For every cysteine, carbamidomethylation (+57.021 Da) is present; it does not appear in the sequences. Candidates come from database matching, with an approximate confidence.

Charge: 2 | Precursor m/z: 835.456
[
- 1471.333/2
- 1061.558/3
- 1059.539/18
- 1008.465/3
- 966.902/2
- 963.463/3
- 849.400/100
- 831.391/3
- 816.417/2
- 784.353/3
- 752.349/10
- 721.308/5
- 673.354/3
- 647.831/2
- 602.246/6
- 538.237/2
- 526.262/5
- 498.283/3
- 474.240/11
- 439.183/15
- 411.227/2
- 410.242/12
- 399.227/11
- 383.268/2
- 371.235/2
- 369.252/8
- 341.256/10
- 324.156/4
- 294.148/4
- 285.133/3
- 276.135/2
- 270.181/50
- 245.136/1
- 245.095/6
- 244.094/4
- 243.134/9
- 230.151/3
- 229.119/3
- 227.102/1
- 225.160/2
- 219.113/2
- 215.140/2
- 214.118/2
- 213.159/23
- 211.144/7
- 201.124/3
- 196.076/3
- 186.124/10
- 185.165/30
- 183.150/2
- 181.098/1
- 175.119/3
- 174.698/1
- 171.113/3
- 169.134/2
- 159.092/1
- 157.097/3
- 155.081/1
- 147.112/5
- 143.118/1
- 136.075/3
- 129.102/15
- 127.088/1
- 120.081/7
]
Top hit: VIGVLEPLPPEDYTK
Confidence: confident
Lower-ranked matches: none in contention
Mods: none
Intensity explained: 74%
Bonds covered: 8 of 14
Source protein: Elongation factor G, mitochondrial (Gfm1, Q8K0D5)
Residues: 552-566
Observed mass: 1668.897 Da
Order taken from the database: V1-I2, L5-E6, P7-L8, P10-D12, Y13-T14
What each peak is:
mz,ion
147.112,y1
411.227,y3
752.349,y6
849.400,y7
1059.539,y9
213.159,b2
270.181,b3
369.252,b4
129.102,y1-H2O
230.151,y2-H2O
831.391,y7-H2O
185.165,a2
341.256,a4
143.118,int(IG-CO)
157.097,int(GV)
171.113,int(IG)
183.150,int(PL-CO)
211.144,int(PL)
215.140,int(LE-CO)
227.102,int(EP)
243.134,int(LE)
324.156,int(PPE)
383.268,int(IGVL)
399.227,int(GVLE)
439.183,int(PPED)
602.246,int(PPEDY)
136.075,Y immonium

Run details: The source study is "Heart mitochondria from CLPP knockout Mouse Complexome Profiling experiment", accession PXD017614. Origin (species): Mus musculus. Conditions of this sample: material: heart mitochondria; extract: digitonin, BN-PAGE gel slices. Protein digestion was performed with trypsin. These spectra were measured on Q Exactive. Peaks come from MaxQuant's processed lists, in which most multiply charged fragments are given as 1+.